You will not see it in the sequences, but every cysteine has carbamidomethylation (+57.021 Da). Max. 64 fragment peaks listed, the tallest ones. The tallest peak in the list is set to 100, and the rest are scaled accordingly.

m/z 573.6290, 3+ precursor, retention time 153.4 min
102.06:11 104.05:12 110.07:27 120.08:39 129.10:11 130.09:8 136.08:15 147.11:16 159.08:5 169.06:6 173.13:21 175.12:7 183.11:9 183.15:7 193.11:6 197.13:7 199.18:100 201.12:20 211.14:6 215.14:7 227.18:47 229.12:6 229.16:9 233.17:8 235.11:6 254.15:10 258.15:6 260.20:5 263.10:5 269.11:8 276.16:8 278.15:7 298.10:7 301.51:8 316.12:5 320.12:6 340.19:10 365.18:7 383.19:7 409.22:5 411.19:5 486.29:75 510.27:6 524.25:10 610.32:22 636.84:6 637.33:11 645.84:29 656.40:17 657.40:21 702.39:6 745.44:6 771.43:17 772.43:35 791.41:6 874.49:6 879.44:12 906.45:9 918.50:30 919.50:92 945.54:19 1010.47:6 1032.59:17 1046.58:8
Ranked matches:
#1 EGEIASLLDHLEQHK	secure, 99%
Modifications: none
Elemental formula: C74H119N21O26
Calculated monoisotopic mass: 1717.8635 Da
Error: +1.0 ppm
Explained intensity: 21%
Bond coverage: 7 of 14
Organism: Gallus gallus
Precursor neutral mass: 1717.865 Da
Annotation: 645.84 y11 2+; 110.07 H immonium; 610.32 y10 2+; 147.11 y1; 102.06 a1; 129.10 y1-H2O; 637.33 y5-NH3; 524.25 y4-NH3; 906.45 y7; 130.09 y1-NH3; 298.10 b3-H2O; 169.06 b2-H2O; 791.41 y6; 702.39 y12 2+; 636.84 y11-H2O 2+; 510.27 y8 2+; 411.19 b4-H2O; 159.08 a2; 316.12 b3
Likely also present: ILFDGIPLEK (2+, m/z 572.83): 227.18 b2; 276.16 y2; 486.29 y4; 656.40 y6; 771.43 y7; 918.50 y8

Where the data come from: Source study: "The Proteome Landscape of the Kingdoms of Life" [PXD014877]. The proteins had been digested by trypsin. The mass spectrometer used was Q Exactive, with HCD as the fragmentation method.